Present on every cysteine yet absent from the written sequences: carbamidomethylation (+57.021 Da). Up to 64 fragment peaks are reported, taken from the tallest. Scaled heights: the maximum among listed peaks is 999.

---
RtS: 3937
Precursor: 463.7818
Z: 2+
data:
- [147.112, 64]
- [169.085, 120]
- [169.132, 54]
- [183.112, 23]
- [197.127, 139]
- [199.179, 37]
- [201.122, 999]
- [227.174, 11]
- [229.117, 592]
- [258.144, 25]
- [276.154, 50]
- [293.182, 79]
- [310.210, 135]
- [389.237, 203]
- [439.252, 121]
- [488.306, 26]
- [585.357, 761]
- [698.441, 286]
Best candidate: LVEPVLEK
Assignment confidence: 0.65
Next best: IDLPVLSVA - 0.20
Fragment assignments, assuming the first:
147.112: y1
258.144: y2-H2O
276.154: y2
293.182: y5^2
310.210: internal-PVL
389.237: y3
439.252: b4
488.306: y4
585.357: y5

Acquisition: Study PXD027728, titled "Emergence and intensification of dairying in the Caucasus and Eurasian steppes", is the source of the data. The sample was taken from Homo sapiens. Experimental condition: material: dental calculus. Digestion protease: trypsin. Instrument for these spectra: Q Exactive.